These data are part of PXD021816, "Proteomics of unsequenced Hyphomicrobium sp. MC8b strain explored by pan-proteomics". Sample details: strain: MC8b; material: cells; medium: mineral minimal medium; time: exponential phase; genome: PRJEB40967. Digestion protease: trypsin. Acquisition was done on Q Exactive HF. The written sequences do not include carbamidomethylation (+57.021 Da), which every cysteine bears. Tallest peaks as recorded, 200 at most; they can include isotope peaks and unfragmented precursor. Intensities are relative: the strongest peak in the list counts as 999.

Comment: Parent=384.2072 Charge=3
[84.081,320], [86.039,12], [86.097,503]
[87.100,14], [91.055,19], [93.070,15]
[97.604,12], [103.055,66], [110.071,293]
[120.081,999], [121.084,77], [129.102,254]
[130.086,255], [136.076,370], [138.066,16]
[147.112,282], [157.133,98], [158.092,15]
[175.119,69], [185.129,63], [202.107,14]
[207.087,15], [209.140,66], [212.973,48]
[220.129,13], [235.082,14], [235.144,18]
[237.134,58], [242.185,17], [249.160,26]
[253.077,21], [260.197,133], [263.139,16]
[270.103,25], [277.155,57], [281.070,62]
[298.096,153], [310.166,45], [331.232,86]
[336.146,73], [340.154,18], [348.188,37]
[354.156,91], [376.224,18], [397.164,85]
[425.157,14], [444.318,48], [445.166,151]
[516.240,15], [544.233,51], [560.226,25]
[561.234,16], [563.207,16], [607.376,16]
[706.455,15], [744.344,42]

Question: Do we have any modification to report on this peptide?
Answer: No, there is none to report.

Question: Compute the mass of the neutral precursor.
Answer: 1149.600 Da, the result of (m/z minus 1.00728) times 3.

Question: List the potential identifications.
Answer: FCHVYLALK (0.99)

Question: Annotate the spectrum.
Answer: immonium K-NH3 84.081, immonium L/I 86.097, immonium L/I 13C 87.100, immonium H 110.071, immonium F 120.081, immonium F 13C 121.084, y1-H2O 129.102, y1-NH3 130.086, immonium Y 136.076, y1 147.112, int(LA-CO) 157.133, int(LA) 185.129, int(HV-CO) 209.140, int(VY-CO) 235.144, int(HV) 237.134, y2-H2O 242.185, int(YL-CO) 249.160, y2 260.197, int(VY) 263.139, int(CH-CO) 270.103, int(YL) 277.155, int(CH) 298.096, y3 331.232, b5(2+) 354.156, int(VYL) 376.224, int(CHV) 397.164, y4 444.318, b3 445.166, a4 516.240, b4 544.233, int(CHVY) 560.226, int(CHVY) 13C 561.234, y5 607.376, y6 706.455

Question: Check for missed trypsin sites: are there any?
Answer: The peptide contains none.

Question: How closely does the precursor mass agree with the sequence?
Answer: The error is -0.6 ppm relative to the theoretical m/z of 384.2074.

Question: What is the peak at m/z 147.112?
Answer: You are looking at y1 at m/z 147.112, which corresponds to the last residue (K), charge 1+.

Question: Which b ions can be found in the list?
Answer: b3, b4 and b5.